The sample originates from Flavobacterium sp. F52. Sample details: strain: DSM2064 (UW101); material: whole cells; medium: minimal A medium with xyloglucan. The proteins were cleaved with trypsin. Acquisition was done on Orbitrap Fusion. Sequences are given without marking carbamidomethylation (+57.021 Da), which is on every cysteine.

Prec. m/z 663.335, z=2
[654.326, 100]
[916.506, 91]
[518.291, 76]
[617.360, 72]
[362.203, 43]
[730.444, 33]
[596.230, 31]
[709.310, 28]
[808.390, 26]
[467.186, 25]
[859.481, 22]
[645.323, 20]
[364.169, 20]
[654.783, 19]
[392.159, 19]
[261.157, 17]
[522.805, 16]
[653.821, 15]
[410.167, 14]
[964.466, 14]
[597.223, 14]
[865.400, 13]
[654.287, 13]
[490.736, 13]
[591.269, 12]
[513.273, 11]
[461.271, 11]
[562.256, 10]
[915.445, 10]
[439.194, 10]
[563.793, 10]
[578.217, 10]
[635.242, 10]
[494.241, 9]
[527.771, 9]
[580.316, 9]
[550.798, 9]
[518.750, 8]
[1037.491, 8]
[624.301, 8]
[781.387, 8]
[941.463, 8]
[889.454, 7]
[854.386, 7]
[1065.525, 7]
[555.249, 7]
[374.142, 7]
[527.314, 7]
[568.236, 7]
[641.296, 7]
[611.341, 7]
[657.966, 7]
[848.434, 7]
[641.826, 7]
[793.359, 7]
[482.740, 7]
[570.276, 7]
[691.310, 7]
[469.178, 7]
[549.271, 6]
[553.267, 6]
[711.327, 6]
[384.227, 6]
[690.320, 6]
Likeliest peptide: SGDKGELVGVTGGK + a sodium ion in place of a proton (+21.982 Da) (site open) (0.90)
Protein match: GldK (pkn1_2, A0A1G5KD68)
Annotation:
- 261.16: y3 +GGK
- 362.20: y4 +T
- 461.27: y5 +V
- 518.29: y6 +G
- 617.36: y7 +V
- 730.44: y8 +L
- 859.48: y9 +E
- 916.51: y10 +G
- 522.81: y11^2 +K
- 410.17: b4
- 467.19: b5 +G
- 596.23: b6 +E
- 709.31: b7 +L
- 808.39: b8 +V
- 865.40: b9 +G
- 964.47: b10 +V
- 482.74: b10^2
- 1065.53: b11 +T
- 392.16: b4-H2O
- 578.22: b6-H2O
- 691.31: b7-H2O
- 553.27: b12-NH3^2
- 439.19: a5
- 568.24: a6
- 654.33: precursor-H2O^2